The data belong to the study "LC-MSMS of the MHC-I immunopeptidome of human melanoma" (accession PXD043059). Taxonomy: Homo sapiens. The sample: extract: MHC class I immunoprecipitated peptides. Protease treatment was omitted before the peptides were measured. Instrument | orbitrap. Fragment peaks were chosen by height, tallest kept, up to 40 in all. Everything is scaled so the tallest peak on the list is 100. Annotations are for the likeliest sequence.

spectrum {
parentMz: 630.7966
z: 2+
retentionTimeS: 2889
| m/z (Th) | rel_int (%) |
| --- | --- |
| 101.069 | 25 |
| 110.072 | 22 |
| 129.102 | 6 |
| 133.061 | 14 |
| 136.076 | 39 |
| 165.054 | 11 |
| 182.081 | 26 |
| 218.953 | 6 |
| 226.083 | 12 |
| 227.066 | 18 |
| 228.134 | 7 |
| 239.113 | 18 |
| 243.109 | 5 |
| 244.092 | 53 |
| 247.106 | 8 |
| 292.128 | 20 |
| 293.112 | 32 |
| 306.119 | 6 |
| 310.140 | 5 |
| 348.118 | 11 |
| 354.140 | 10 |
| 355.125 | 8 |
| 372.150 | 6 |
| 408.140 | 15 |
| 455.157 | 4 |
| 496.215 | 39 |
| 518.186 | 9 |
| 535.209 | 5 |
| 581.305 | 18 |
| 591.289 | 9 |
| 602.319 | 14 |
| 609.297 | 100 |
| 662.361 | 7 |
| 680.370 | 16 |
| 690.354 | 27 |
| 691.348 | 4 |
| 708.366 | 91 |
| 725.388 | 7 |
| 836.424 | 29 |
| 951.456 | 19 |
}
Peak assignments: immonium Q at 101.069; immonium H at 110.072; immonium Y at 136.076; y1+ at 182.081; int. VQ at 228.134; b2+ at 239.113; int. QD at 244.092; y2-H2O+ at 292.128; y2-NH3+ at 293.112; y2+ at 310.140; int. QDQ at 372.150; y3-NH3+ at 408.140; b4+ at 496.215; y4-H2O+ at 535.209; a5+ at 581.305; b5-H2O+ at 591.289; b5+ at 609.297; a6+ at 680.370; b6-H2O+ at 690.354; b6+ at 708.366; b7+ at 836.424; b8+ at 951.456
Suggested sequence: HTEQLVQDQY 0.99
Mods: none; Molecular formula: C54H81N15O20; Cleavages seen: 7 of 9